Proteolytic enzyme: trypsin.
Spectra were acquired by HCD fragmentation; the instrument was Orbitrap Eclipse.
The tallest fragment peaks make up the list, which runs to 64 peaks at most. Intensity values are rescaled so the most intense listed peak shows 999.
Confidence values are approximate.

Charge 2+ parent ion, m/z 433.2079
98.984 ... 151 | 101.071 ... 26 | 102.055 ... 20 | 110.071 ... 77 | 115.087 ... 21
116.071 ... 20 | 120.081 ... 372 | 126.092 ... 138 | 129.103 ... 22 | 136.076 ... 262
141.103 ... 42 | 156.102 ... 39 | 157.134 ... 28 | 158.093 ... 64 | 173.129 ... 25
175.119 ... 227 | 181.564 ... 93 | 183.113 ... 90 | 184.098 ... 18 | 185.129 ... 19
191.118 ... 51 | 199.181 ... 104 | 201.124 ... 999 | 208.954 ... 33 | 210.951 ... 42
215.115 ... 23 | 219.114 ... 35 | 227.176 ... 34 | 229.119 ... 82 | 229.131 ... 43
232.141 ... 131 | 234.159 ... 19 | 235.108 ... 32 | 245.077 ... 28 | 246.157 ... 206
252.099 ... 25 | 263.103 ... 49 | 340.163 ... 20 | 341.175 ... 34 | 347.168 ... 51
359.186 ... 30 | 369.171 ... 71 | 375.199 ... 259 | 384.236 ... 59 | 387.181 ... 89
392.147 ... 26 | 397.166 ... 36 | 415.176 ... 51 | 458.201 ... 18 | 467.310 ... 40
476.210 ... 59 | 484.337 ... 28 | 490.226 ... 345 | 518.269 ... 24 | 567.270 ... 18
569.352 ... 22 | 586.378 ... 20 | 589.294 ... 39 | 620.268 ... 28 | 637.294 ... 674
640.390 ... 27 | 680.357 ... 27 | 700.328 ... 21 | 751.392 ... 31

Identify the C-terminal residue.
Residue: arginine (R).

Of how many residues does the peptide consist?
Length: 7 residues.

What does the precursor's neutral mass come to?
864.401 Da, calculated as (m/z − 1.00728) × 2.

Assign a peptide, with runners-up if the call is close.
- DLFDEAR: 99%

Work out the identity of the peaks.
ion	m/z
imm. E	102.055
imm. F	120.081
y1-NH3	158.093
y1	175.119
a2	201.124
b2	229.119
y2-NH3	229.131
internal FD-CO	235.108
internal DE	245.077
y2	246.157
internal FD	263.103
y3	375.199
internal FDE	392.147
y4	490.226
y5	637.294

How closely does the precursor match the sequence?
The m/z calculates to 433.2061, so the error is +4.0 ppm.